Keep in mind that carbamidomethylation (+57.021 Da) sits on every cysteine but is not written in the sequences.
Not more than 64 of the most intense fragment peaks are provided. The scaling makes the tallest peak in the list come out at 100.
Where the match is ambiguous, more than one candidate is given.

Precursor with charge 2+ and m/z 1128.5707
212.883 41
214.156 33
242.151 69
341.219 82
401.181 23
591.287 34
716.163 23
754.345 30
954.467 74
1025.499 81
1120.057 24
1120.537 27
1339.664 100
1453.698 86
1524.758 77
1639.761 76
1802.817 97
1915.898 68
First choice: QLVLYDANGGTVASLYSSGQGR - 0.99
Modified residues: none
Calculated monoisotopic mass: 2255.1182 Da
Error: +3.8 ppm
Backbone bonds with an ion: 11 of 21
Annotation: a2 at 214.156, b2 at 242.151, b3 at 341.219, y6 at 591.287, y7 at 754.345, y9 at 954.467, y10 at 1025.499, p-NH3++ at 1120.057, y14 at 1339.664, y15 at 1453.698, y16 at 1524.758, y17 at 1639.761, y18 at 1802.817, y19 at 1915.898

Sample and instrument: Origin (species): Brucella abortus. Sample details: strain: 104-M; material: cells. For digestion, trypsin was used. Measurements were performed with Q Exactive as the instrument.